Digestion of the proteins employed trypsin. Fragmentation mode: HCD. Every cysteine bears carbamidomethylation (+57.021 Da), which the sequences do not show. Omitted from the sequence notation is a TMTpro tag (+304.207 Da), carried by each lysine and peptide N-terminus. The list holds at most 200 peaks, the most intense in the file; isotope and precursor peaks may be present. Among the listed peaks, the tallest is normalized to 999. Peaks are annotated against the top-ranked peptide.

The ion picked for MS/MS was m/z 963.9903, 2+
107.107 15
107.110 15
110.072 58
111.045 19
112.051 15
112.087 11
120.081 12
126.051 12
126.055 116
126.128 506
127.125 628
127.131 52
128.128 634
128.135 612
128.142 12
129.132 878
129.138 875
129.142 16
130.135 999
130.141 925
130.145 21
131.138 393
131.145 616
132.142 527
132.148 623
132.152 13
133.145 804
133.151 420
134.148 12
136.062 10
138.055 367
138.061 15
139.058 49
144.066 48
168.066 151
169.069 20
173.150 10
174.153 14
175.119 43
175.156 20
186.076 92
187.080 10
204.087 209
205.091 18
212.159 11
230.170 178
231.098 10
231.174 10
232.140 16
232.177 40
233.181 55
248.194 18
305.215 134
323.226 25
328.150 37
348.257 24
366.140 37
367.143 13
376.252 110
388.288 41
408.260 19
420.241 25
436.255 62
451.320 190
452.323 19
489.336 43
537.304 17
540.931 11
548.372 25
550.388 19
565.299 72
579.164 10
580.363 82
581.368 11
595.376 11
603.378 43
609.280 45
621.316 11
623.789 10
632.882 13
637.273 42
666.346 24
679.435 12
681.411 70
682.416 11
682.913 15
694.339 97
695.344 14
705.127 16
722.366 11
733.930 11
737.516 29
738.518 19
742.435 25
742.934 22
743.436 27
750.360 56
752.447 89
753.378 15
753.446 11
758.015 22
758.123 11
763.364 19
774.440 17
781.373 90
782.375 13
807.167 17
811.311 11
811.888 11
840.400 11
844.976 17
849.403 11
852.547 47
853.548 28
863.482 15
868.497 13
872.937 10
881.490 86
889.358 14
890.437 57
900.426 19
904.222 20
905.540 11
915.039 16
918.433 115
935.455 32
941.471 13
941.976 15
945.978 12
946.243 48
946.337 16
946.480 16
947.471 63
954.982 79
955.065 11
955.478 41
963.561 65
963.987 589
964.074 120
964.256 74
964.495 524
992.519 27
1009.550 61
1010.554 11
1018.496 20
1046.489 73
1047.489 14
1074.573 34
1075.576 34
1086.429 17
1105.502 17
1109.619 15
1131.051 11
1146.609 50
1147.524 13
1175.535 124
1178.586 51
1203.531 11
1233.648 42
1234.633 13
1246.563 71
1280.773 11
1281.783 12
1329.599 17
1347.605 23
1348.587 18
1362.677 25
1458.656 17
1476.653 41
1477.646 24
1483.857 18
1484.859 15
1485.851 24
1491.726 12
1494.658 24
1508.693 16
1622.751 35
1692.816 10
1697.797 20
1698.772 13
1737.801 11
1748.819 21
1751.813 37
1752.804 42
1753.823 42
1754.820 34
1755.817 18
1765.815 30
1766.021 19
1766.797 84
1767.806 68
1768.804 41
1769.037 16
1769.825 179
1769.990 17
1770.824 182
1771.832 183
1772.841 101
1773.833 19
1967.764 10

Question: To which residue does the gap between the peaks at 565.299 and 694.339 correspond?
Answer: Taking the difference yields 129.040, in agreement with glutamate (E), residue mass 129.043.

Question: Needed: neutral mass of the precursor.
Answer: That works out to 1925.966 Da: (m/z − 1.00728) × 2.

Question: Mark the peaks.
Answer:
imm(H): 110.072
tag reporter: 126.128
tag reporter: 127.125
tag reporter: 127.131
tag reporter: 128.128
tag reporter: 128.135
tag reporter: 128.142
tag reporter: 129.132
tag reporter: 129.138
tag reporter: 129.142
tag reporter: 130.135
tag reporter: 130.141
tag reporter: 130.145
tag reporter: 131.138
tag reporter: 131.145
tag reporter: 132.142
tag reporter: 132.148
tag reporter: 132.152
tag reporter: 133.145
tag reporter: 133.151
tag reporter: 134.148
tag ion: 305.215
a1: 408.260
b1: 436.255
y1: 451.320
y1 M+1: 452.323
a2: 537.304
b2: 565.299
y2: 580.363
y2 M+1: 581.368
b8++: 623.789
a3: 666.346
y3: 681.411
y3 M+1: 682.416
b3: 694.339
b3 M+1: 695.344
y4: 752.447
a4: 753.378
y4 M+1: 753.446
b4-H2O: 763.364
b4: 781.373
b4 M+1: 782.375
y5-H2O: 863.482
y5: 881.490
a5: 890.437
b5-H2O: 900.426
b5: 918.433
prec-H2O++: 954.982
prec-H2O++ M+1: 955.478
prec++: 963.987
prec++ M+1: 964.495
y6-NH3: 992.519
y6: 1009.550
y6 M+1: 1010.554
a6: 1018.496
b6: 1046.489
b6 M+1: 1047.489
y7: 1146.609
b7: 1175.535
y8: 1233.648
b8: 1246.563
b9-H2O: 1329.599
y9: 1362.677
b10-H2O: 1458.656
b10: 1476.653
b10 M+1: 1477.646
y10: 1491.726

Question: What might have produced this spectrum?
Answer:
  MEESHQEATEK (almost certain)

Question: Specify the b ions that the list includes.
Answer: b1, b2, b3, b4, b5, b6, b7, b8 and b10.

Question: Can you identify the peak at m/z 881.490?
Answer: The m/z 881.490 peak is y5, meaning the last 5 residues (EATEK), charge 1+.